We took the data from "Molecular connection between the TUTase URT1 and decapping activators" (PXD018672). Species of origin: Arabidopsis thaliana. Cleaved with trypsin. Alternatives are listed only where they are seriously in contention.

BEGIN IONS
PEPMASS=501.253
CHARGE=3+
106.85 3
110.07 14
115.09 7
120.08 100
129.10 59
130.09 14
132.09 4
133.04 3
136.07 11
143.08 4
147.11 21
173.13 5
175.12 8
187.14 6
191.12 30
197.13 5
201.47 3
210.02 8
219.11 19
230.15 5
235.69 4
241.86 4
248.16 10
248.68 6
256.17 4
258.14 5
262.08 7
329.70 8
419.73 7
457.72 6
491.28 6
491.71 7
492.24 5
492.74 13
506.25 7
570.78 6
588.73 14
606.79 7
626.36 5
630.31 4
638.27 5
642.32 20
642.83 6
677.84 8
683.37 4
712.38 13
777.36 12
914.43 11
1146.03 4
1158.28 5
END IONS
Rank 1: FAAAVQHGNDGSVTK
Reliability: 0.99
Modifications: none
Monoisotopic mass: 1500.7321 Da
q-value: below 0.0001
Measured neutral mass: 1500.737 Da
Order not fixed by the main ion series: A4-Q6, G8-D10, G11-V13
Labelled peaks: 110.07 -> immonium H, 115.09 -> AA-CO internal, 120.08 -> immonium F, 129.10 -> y1-H2O, 130.09 -> y1-NH3, 143.08 -> AA internal, 147.11 -> y1, 191.12 -> a2, 219.11 -> b2, 230.15 -> y2-H2O, 248.16 -> y2, 457.72 -> y9 2+, 491.28 -> y5, 606.79 -> y12 2+, 642.32 -> y13 2+, 677.84 -> y14 2+, 777.36 -> y8, 914.43 -> y9